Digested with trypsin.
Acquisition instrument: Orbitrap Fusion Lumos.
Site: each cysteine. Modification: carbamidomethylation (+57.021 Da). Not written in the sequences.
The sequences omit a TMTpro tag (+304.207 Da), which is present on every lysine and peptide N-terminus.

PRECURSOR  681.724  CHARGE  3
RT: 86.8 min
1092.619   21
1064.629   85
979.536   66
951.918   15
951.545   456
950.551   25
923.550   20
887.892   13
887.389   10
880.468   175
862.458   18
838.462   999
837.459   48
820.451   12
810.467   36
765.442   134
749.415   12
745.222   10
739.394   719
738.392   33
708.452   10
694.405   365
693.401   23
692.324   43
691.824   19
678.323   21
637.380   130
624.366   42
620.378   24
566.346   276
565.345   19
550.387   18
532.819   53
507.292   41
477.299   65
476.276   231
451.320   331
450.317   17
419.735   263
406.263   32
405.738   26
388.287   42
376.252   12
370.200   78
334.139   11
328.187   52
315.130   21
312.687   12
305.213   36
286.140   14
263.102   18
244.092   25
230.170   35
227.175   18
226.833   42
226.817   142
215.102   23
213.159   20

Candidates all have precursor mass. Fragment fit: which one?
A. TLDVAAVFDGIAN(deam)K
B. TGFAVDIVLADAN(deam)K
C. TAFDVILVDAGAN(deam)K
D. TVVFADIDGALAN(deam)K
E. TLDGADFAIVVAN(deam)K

It is C, TAFDVILVDAGAN(deam)K.

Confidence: 0.99
Fragment annotation: 213.159 [VI internal], 215.102 [DV internal], 227.175 [IL internal], 244.092 [DAG internal], 263.102 [FD internal], 286.140 [VDA internal], 305.213 [cleaved tag], 315.130 [DAGA internal], 328.187 [DVI internal], 334.139 [AFD internal], 406.263 [b1], 451.320 [y1], 477.299 [b2], 566.346 [y2], 624.366 [b3], 637.380 [y3], 694.405 [y4], 739.394 [b4], 765.442 [y5], 810.467 [a5], 820.451 [b5-H2O], 838.462 [b5], 862.458 [y6-H2O], 880.468 [y6], 923.550 [a6], 951.545 [b6], 979.536 [y7], 1064.629 [b7], 1092.619 [y8]